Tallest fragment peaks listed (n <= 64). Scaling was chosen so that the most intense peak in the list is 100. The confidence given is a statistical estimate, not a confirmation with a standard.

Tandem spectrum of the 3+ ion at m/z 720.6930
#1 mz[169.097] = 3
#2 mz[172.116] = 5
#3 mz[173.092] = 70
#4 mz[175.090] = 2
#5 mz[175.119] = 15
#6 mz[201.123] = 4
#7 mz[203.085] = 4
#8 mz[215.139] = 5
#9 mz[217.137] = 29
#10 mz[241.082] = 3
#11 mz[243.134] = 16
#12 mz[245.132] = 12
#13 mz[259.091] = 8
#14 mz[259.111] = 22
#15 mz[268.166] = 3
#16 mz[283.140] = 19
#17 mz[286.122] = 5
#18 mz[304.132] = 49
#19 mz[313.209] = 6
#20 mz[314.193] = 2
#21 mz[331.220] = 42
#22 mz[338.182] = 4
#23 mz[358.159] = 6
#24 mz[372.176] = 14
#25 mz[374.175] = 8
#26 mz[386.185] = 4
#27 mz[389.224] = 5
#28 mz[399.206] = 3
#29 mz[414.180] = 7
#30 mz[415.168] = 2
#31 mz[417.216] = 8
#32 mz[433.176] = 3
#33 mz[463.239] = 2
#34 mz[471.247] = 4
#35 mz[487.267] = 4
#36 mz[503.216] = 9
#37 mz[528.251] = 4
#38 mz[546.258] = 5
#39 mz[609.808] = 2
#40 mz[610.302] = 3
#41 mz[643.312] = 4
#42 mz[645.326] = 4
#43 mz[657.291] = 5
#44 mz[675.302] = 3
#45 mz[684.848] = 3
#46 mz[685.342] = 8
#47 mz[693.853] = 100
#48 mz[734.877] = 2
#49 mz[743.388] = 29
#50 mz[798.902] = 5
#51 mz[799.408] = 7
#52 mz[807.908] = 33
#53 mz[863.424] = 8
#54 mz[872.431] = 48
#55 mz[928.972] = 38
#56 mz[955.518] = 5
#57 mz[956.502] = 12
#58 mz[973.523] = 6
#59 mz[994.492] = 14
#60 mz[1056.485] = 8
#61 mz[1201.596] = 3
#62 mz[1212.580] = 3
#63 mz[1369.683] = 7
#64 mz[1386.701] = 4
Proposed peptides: {"TAMLEEVPANMPVTMVDRR": "99%"}
Modified residues: none | Mass error: +1.6 ppm | Bonds covered: 11 of 18 | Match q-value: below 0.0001 | From protein: Uncharacterized protein (LtaPh_2916800, A0A640KLS8) | Organism: Leishmania tarentolae | Order taken from the database: T1-A2, N10-M11, P12-D17
Fragment ions: 175.119 y_1, 331.220 y_2, 973.523 y_8, 487.267 y_8^2, 609.808 y_10^2, 645.326 y_11^2, 1386.701 y_12, 693.853 y_12^2, 743.388 y_13^2, 807.908 y_14^2, 872.431 y_15^2, 928.972 y_16^2, 994.492 y_17^2, 173.092 b_2, 304.132 b_3, 417.216 b_4, 546.258 b_5, 675.302 b_6, 313.209 y_2-H2O, 314.193 y_2-NH3, 955.518 y_8-H2O, 956.502 y_8-NH3, 1369.683 y_12-NH3, 684.848 y_12-H2O^2, 685.342 y_12-NH3^2, 734.877 y_13-NH3^2, 798.902 y_14-H2O^2, 863.424 y_15-H2O^2, 286.122 b_3-H2O, 399.206 b_4-H2O, 528.251 b_5-H2O, 657.291 b_6-H2O, 389.224 a_4, 169.097 int. PA, 175.090 int. AM-CO, 201.123 int. VT, 203.085 int. AM, 215.139 int. LE-CO, 217.137 int. ML-CO, 241.082 int. EE-H2O, 243.134 int. LE, 245.132 int. ML, 259.091 int. EE, 268.166 int. VPA, 283.140 int. PAN, 358.159 int. EEV, 372.176 int. LEE, 374.175 int. MLE, 414.180 int. PANM, 471.247 int. LEEV, 503.216 int. MLEE, 610.302 int. PANMPV, 643.312 int. PVTMVD, 799.408 y_14-H2O^2 13C

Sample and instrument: The study covers Leishmania tarentolae and Trypanosoma cruzi cruzi. Proteins were digested with trypsin. Run on Q Exactive.